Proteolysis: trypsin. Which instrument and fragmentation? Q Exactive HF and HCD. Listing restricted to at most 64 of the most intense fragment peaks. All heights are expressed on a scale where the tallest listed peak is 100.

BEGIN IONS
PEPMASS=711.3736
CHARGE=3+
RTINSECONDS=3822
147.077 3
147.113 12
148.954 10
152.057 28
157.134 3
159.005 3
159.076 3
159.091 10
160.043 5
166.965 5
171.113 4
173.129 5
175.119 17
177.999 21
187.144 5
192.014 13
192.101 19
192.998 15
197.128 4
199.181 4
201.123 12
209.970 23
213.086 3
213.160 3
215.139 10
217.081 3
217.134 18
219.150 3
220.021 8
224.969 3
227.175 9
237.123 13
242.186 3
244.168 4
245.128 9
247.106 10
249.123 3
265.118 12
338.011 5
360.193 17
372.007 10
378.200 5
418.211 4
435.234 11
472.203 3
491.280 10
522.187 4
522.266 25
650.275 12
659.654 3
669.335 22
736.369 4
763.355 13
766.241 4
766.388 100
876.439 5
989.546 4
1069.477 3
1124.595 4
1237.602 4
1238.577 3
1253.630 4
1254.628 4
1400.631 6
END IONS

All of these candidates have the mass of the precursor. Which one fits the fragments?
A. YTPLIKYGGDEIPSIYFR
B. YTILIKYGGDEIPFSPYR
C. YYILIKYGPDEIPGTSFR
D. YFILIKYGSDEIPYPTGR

B. Match counts for b and y ions: 4 for A, 12 for B, 1 for C and 1 for D.

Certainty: high, 99%
Fragment assignments:
mz,ion
175.12,y1
435.23,y3
522.27,y4
669.34,y5
766.39,y6
1237.60,y11
1400.63,y12
265.12,b2
378.20,b3
491.28,b4
1124.60,b10
1253.63,b11
418.21,y3-NH3
247.11,b2-H2O
360.19,b3-H2O
237.12,a2
187.14,TI-CO internal
197.13,TI-H2O internal
199.18,IL-CO internal
215.14,TI internal
217.13,PF-CO internal
227.18,IL internal
242.19,IK internal
245.13,PF internal
1254.63,b11 iso1